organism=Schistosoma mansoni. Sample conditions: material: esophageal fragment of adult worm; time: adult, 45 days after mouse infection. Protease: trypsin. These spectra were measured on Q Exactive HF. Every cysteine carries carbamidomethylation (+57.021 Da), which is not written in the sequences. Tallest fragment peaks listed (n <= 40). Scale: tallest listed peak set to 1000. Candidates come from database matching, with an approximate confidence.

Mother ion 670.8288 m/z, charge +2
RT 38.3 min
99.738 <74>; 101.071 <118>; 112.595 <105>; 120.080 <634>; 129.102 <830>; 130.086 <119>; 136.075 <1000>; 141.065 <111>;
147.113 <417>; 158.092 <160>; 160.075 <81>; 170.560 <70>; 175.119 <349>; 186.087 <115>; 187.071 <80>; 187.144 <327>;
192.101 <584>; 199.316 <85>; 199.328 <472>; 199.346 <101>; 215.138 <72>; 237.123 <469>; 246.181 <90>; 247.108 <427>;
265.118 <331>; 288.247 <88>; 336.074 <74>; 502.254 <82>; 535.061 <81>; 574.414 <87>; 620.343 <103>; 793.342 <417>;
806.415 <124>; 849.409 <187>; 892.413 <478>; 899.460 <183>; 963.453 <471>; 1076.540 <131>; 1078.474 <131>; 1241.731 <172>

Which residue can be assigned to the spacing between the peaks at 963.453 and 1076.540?
A gap of 113.087 fits leucine or isoleucine (L/I), residue mass 113.084.

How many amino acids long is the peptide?
11 residues in total.

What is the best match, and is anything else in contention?
YTLNNDNM[+15.9949]LVK, probability 0.99

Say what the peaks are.
136.075 imm Y, 129.102 y_1-H2O+, 963.453 y_8+, 237.123 a_2+, 247.108 b_2-H2O+, 147.113 y_1+, 265.118 b_2+, 849.409 y_7+, 899.460 y_8-CH4SO+, 1076.540 y_9+, 130.086 y_1-NH3+, 620.343 y_5+, 246.181 y_2+

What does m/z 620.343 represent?
Peak m/z 620.343 -> y_5+: the last 5 residues (NMLVK), charge 1+.

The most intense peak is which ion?
The peak at m/z 136.075 comes from imm Y, that is, the immonium ion of tyrosine.